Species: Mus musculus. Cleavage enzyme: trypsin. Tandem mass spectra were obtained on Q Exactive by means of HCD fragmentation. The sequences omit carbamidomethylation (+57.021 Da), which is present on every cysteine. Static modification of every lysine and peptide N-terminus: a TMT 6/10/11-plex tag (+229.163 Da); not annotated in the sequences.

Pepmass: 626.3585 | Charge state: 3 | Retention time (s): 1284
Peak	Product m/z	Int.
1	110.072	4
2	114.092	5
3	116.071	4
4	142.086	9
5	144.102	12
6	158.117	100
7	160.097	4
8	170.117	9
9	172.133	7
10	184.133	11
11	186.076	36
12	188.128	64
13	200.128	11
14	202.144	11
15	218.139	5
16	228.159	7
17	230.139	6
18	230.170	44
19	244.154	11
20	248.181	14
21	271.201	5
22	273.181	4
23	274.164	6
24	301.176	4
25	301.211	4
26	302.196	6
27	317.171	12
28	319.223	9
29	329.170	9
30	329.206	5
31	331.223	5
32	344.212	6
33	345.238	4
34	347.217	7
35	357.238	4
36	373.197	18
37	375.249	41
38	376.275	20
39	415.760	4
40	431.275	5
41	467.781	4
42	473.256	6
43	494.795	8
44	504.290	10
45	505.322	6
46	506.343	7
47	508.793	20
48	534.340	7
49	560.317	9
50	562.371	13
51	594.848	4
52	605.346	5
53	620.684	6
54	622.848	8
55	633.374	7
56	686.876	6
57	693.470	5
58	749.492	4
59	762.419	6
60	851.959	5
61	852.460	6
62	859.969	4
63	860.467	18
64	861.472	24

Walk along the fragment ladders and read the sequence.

The precursor ion (m/z 626.3585, charge 3+) has a neutral mass of 1876.054 Da.

Starting from water plus a proton (19.018), the y series reads from the C-terminus:
y1 376.275: +357.257 = K(+229.16)
y2 505.322: +129.047 = E
y3 633.374: +128.052 = Q
y4 762.419: +129.045 = E
Last y -> MH+ (whole peptide): 1114.64 = an unread stretch

For the b series, read from the N-terminus and start from a proton (1.007):
b1 344.212: +343.205 = N with the terminal +229.16
b2 473.256: +129.044 = E

Joining the ladders at b 473.256 and y 762.419: 642.39 = an unread stretch

Together the steps give NE{642.39}EQEK, with each open stretch written as its mass.

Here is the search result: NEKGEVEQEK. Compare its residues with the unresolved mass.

642.39 = K(+229.16)GEV (calculated 642.390)
Whole peptide: calculated 1876.051 Da, measured 1876.054.

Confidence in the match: high, 99%
Labelled peaks:
* 230.170 = tag ion
* 244.154 = y2-H2O^2
* 344.212 = b1
* 373.197 = y4-NH3^2
* 376.275 = y1
* 415.760 = b3^2
* 473.256 = b2
* 505.322 = y2
* 508.793 = b5^2
* 620.684 = parent-NH3^3
* 622.848 = b7^2
* 633.374 = y3
* 686.876 = b8^2
* 762.419 = y4